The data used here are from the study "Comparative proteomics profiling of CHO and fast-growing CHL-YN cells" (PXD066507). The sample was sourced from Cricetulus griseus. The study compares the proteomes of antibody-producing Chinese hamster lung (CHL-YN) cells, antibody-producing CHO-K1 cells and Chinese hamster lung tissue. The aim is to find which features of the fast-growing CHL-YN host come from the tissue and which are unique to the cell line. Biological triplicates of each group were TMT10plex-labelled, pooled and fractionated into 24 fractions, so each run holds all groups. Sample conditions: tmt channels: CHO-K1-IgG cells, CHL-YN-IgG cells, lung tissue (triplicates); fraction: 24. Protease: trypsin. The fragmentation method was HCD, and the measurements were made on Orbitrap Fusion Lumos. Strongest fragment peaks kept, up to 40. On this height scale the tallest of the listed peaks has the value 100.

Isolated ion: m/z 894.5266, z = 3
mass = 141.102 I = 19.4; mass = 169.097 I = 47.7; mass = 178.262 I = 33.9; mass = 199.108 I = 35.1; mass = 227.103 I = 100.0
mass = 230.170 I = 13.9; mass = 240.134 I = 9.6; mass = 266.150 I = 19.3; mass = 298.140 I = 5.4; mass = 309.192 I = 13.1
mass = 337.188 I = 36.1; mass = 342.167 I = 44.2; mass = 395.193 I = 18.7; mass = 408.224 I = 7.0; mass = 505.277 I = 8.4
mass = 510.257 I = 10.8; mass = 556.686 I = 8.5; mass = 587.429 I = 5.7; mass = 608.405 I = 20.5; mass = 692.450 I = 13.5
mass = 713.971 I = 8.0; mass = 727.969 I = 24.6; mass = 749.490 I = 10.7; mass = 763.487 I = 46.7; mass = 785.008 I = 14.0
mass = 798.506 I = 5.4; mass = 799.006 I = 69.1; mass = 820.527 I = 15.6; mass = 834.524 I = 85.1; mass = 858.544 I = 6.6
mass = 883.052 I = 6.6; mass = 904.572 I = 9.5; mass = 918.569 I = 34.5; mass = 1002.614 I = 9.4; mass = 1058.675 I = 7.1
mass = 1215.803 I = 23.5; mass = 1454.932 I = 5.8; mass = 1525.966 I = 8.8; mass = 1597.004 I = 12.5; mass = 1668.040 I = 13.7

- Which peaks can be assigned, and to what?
  342.167 is y3 +PEP, 510.257 is y5 +PA, 587.429 is b1 +(+229.16)-K(+229.16), 858.544 is b4 +EAA, 1215.803 is b5 +K(+229.16), 608.405 is b5^2, 692.450 is b7^2 +PA, 1454.932 is b8 +A, 727.969 is b8^2, 1525.966 is b9 +A, 763.487 is b9^2, 1597.004 is b10 +A, 799.006 is b10^2, 1668.040 is b11 +A, 834.524 is b11^2, 883.052 is b12^2 +P, 918.569 is b13^2 +A, 1002.614 is b15^2 +PA, 227.103 is y2-H2O, 395.193 is y4-H2O, 141.102 is int(PA-CO), 169.097 is int(PA), 240.134 is int(PAA), 266.150 is int(PAP), 298.140 is int(APE), 337.188 is int(APAP), 505.277 is int(PAPAPA), 230.170 is tag ion

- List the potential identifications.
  {"(+229.16)-K(+229.16)EAAK(+229.16)PAAAAAPAPAPAPAPEP": 0.99}

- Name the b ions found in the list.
  b1, b4, b5, b7, b8, b9, b10, b11, b12, b13 and b15.